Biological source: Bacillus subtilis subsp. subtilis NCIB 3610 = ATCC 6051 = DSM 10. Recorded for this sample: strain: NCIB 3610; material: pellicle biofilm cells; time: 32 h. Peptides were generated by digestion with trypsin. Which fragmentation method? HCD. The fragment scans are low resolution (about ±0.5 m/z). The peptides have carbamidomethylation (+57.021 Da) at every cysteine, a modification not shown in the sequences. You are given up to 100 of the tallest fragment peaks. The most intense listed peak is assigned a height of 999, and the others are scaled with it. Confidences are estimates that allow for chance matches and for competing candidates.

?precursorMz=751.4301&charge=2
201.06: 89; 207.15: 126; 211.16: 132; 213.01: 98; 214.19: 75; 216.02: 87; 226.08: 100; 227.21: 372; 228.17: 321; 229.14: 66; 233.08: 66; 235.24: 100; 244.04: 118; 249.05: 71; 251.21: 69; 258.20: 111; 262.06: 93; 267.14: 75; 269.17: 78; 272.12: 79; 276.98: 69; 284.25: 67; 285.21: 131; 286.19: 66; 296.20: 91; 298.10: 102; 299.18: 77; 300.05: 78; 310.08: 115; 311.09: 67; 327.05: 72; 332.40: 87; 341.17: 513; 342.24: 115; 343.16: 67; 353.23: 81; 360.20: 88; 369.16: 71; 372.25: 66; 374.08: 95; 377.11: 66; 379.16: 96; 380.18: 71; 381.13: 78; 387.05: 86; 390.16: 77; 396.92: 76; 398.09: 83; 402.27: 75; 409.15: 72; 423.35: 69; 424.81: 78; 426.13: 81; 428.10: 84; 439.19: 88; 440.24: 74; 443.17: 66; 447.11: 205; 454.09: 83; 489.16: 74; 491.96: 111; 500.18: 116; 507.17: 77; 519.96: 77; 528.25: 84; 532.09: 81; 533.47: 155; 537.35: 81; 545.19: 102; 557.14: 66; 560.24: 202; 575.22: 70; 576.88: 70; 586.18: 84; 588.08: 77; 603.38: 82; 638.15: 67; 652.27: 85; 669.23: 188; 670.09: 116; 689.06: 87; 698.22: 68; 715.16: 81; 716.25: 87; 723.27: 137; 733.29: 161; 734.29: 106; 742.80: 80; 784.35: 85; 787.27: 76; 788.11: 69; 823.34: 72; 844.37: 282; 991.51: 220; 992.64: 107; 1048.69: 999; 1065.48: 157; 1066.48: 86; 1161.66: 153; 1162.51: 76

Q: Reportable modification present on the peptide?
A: Negative.

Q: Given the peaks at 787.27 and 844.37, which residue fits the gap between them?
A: That is a gap of 57.10, so it matches glycine (G) (residue mass 57.02).

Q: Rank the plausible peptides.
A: LINIGFGNIISANR (high)

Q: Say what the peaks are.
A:
ion	m/z
y(10)	1048.69
b(3)	341.17
b(2)	227.21
y(8)	844.37
y(9)	991.51
y(4)	447.11
y(5)	560.24
y(11)	1161.66
y(9) isotope	992.64
y(3)	360.20
b(4)	454.09
y(2)-NH3	272.12
y(11) isotope	1162.51
y(7)	787.27
b(7)-NH3	698.22

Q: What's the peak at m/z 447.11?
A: You are looking at y(4) at m/z 447.11, which corresponds to the last 4 residues (SANR), charge 1+.

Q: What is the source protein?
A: Extracellular matrix regulatory protein A (remA, Q7WY72), residues 5 to 18.